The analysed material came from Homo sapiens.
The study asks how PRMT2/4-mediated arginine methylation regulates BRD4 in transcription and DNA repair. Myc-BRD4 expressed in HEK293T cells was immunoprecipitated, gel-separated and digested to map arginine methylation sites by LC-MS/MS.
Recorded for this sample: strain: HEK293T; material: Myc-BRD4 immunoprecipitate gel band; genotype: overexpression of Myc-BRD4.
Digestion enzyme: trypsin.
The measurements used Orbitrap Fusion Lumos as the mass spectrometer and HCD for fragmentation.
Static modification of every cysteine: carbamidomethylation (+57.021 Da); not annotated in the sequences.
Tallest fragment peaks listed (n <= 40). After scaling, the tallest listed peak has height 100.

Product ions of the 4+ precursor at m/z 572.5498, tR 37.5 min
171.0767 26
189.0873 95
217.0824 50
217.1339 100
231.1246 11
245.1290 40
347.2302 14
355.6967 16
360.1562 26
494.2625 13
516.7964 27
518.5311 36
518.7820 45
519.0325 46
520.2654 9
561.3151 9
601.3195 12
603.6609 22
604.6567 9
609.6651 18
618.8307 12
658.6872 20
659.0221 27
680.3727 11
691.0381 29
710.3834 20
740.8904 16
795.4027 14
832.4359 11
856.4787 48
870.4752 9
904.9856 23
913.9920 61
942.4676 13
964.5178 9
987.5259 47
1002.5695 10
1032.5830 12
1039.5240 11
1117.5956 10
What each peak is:
347.23: y3
710.38: y6
355.70: y6++
1032.58: y9
516.80: y9++
856.48: y15++
913.99: y16++
609.67: y16+++
987.53: y17++
658.69: y17+++
691.04: y18+++
518.53: y18++++
217.08: b2
904.99: y16-H2O++
189.09: a2
217.13: internal PF-CO
245.13: internal PF
360.16: internal PFS[+27.9949]
680.37: internal PSLRPE
518.78: y18++++ M+1
519.03: y18++++ M+2
659.02: y17+++ M+1
Peptide: SEPFS[+27.9949]PSLRPEPPKHPESIK
Match probability: 30%
Alternative assignments: SEPFSPS[+27.9949]LRPEPPKHPESIK - 10%